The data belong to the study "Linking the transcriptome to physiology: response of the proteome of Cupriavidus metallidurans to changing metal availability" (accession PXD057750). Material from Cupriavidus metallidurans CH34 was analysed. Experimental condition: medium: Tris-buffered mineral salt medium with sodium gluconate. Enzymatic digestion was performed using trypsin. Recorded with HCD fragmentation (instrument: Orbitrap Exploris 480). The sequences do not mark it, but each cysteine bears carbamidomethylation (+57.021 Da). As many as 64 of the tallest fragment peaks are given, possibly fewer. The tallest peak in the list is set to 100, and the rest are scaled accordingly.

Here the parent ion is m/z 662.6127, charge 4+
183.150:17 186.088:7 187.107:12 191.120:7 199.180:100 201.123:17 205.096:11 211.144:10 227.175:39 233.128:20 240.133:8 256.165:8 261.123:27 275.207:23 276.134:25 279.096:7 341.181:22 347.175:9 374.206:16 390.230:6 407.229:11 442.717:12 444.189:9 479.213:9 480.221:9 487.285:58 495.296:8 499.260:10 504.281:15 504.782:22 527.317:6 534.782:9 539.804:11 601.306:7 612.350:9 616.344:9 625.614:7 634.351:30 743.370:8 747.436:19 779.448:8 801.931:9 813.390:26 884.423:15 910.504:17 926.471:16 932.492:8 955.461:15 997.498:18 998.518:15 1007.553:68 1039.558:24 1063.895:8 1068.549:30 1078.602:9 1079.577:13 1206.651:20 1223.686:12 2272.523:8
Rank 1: LILSGFHEAALAAFGAAPYIFPDKK
Reliability: very high
Mods: none
Chemical formula: C128H191N29O32
Calculated monoisotopic mass: 2646.4210 Da
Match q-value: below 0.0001
Protein: Ferredoxin--NADP reductase 2 (Rmet_2452, Q1LKJ7)
Location: 319-343
Neutral mass: 2646.422 Da
Stretches of unproven order: L3-A10, A13-F14, G15-A16
Peak annotations:
y2 +KK 275.207
y3 +D 390.230
y4 +P 487.285
y5 +F 634.351
y6 +I 747.436
y7 +Y 910.504
y8 +P 1007.553
y8(2+) 504.281
y9 +A 1078.602
y9(2+) 539.804
y11 +GA 1206.651
y14(3+) +AAF 499.260
b2 +LI 227.175
b10 1039.558
b12 +LA 1223.686
b12(2+) 612.350
y3-NH3(2+) 187.107
y5-H2O 616.344
a2 199.180
int. LS 201.123
int. GF 205.096
int. PY-CO 233.128
int. AAP 240.133
int. AAL 256.165
int. PY 261.123
int. AFG 276.134
int. PDK 341.181
int. PYI 374.206